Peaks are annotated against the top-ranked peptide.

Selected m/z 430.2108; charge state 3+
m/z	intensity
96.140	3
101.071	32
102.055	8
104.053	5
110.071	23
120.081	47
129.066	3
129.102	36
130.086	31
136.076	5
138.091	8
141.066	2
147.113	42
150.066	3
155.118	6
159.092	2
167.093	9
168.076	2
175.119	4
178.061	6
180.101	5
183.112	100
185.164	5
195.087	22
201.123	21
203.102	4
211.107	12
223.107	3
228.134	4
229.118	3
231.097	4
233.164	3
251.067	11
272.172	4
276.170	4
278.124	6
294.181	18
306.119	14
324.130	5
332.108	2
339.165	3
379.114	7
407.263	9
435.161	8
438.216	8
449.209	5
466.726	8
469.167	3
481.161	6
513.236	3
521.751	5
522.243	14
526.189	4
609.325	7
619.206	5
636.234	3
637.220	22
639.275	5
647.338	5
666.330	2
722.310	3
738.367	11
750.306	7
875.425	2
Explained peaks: 147.113 -> y1+ +K; 294.181 -> y2+ +F; 407.263 -> y3+ +L; 609.325 -> y5+ +SD; 738.367 -> y6+ +E; 875.425 -> y7+ +H; 438.216 -> y7++; 466.726 -> y8++ +G; 229.118 -> b2+ +EV; 129.102 -> y1-H2O+; 130.086 -> y1-NH3+; 276.170 -> y2-H2O+; 521.751 -> y9-H2O++; 522.243 -> y9-NH3++; 211.107 -> b2-H2O+; 339.165 -> b3-H2O+; 750.306 -> b7-NH3+; 102.055 -> a1+; 201.123 -> a2+; 167.093 -> internal GH-CO; 195.087 -> internal GH; 228.134 -> internal VQ; 306.119 -> internal GHE-H2O; 324.130 -> internal GHE; 332.108 -> internal ESD; 469.167 -> internal HESD; 101.071 -> imm(Q); 110.071 -> imm(H); 120.081 -> imm(F)
Peptide: EVQGHESDLFK
Est. probability: 99%
Chemical formula: C56H85N15O20
Monoisotopic mass: 1287.6095 Da
Order not shown by the fragments: E1-V2, S7-D8

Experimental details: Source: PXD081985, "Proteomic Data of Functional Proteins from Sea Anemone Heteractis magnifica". Sample details: organism: Heteractis magnifica; material: tentacle tissue. enzyme=trypsin. Precursors were fragmented using HCD; instrument: Q Exactive.